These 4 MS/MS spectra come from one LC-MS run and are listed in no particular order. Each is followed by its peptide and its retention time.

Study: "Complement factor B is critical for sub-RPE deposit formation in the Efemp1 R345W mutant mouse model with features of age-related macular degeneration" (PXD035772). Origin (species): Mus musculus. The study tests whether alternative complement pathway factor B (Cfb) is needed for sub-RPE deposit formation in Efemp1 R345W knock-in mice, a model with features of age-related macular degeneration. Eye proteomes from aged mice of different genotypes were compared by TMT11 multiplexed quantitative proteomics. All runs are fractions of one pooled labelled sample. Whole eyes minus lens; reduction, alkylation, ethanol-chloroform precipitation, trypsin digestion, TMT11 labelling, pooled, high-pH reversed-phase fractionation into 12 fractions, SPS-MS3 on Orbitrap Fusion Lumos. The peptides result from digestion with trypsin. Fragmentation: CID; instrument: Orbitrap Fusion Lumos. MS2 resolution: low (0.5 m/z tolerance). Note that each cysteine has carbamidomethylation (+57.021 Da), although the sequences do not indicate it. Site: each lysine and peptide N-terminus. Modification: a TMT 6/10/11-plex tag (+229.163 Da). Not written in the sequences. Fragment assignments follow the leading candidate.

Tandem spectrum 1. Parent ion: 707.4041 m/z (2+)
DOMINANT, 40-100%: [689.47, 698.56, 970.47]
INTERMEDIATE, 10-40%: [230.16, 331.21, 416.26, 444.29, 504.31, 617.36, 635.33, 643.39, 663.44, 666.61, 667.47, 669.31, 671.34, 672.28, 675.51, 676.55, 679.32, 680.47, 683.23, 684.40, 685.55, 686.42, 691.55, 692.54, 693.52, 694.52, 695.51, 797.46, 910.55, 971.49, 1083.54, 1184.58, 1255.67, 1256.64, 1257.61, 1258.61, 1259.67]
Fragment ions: 331.21 = b1, 416.26 = a2, 444.29 = b2, 504.31 = y5, 617.36 = y6, 669.31 = b4, 698.56 = parent-H2O²⁺, 797.46 = b5, 910.55 = b6, 970.47 = y9, 971.49 = y9 isotope, 1083.54 = y10
Proposed sequence: TLPQQLGGQSR
Estimated confidence: 0.99
Not ruled out: none close
RT: 69.1 min

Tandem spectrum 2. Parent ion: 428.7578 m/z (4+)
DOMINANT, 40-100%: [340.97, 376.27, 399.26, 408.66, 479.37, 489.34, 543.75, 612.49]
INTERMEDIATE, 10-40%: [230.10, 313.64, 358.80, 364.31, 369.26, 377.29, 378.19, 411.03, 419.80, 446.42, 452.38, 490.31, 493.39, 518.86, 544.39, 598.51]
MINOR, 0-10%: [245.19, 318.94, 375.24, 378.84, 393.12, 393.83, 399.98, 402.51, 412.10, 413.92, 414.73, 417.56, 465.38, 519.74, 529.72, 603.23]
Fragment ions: 245.19 = y2²⁺, 364.31 = b4²⁺, 376.27 = y1, 377.29 = y1 isotope, 378.19 = y4²⁺, 408.66 = b8³⁺, 414.73 = b5²⁺, 446.42 = b9³⁺, 479.37 = b6²⁺, 489.34 = y2, 490.31 = y2 isotope, 493.39 = y6²⁺, 543.75 = b7²⁺, 612.49 = b3 or b8²⁺
Proposed sequence: IRLDTEEHLK
Estimated confidence: 0.99
Not ruled out: none close
RT: 87.8 min

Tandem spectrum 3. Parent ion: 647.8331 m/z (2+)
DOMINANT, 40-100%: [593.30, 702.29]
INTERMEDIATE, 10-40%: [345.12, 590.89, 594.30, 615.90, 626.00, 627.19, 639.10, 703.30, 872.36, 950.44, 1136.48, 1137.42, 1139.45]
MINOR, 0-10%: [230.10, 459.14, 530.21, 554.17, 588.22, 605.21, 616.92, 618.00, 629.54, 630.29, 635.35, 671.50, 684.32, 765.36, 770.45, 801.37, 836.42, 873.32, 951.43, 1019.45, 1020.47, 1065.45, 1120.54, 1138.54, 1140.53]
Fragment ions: 345.12 = b1, 459.14 = b2, 530.21 = b3, 593.30 = y5, 594.30 = y5 isotope, 639.10 = parent-H2O²⁺, 684.32 = b5-H2O, 702.29 = b5, 703.30 = b5 isotope, 765.36 = y7, 801.37 = b6, 836.42 = y8, 872.36 = b7, 873.32 = b7 isotope, 950.44 = y9, 951.43 = y9 isotope, 1019.45 = b8, 1020.47 = b8 isotope, 1120.54 = b9
Proposed sequence: DNAGDVAFTR
Estimated confidence: 0.99
Not ruled out: none close
RT: 55.9 min

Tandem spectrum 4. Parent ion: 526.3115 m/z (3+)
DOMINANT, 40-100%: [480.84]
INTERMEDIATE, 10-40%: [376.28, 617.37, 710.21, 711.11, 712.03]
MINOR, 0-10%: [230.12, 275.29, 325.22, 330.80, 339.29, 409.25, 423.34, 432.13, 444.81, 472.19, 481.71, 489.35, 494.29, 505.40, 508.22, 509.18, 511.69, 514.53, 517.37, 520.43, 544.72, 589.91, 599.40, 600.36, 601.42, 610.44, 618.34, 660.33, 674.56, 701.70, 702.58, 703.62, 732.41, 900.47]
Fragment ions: 376.28 = y1, 423.34 = b5²⁺, 480.84 = b6²⁺, 489.35 = y2, 520.43 = parent-H2O³⁺, 544.72 = b7²⁺, 599.40 = y3-H2O, 600.36 = y3-NH3, 617.37 = y3, 618.34 = y3 isotope, 660.33 = b3-NH3, 732.41 = y4, 900.47 = y6
Proposed sequence: YRQPADQLK
Estimated confidence: 0.99
Not ruled out: none close
RT: 47.9 min